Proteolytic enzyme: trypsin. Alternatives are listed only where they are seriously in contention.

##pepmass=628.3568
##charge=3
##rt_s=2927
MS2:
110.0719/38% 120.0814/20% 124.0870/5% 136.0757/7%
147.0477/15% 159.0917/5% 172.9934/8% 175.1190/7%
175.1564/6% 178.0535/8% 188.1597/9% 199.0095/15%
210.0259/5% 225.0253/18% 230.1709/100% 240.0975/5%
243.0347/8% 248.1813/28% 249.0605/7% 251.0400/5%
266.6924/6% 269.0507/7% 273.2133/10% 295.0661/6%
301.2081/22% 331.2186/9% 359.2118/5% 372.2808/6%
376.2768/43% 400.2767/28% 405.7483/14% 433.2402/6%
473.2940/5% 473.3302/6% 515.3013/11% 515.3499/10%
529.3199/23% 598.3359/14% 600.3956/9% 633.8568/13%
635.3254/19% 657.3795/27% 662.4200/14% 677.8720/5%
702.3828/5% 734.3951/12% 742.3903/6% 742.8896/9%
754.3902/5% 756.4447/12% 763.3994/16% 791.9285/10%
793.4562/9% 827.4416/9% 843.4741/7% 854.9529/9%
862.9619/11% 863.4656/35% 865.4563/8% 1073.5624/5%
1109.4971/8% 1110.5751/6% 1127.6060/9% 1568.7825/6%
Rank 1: [+229.1629]-AVEQVSTEMFRK[+229.1629] 0.90
Calculated mass: 1882.0388 Da; Error: +5.2 ppm; Intensity explained: 49%; Cleavages seen: 9 of 11; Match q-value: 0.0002; Measured neutral mass: 1882.049 Da; Order not shown by the fragments: T7-E8, M9-F10
Fragment matches:
mz,ion
120.0814,immonium F
230.1709,cleaved tag
266.6924,y2++
273.2133,a1+
301.2081,b1+
372.2808,a2+
376.2768,y1+
400.2767,b2+
405.7483,y4++
515.3499,y2-NH3+
529.3199,b3+
657.3795,b4+
662.4200,y3-NH3+
677.8720,y9++
742.3903,y10++
742.8896,y10++ isotope
754.3902,b11++
756.4447,b5+
791.9285,y11++
793.4562,y4-NH3+
843.4741,b6+
1073.5624,b8+
1110.5751,y7-NH3+
1127.6060,y7+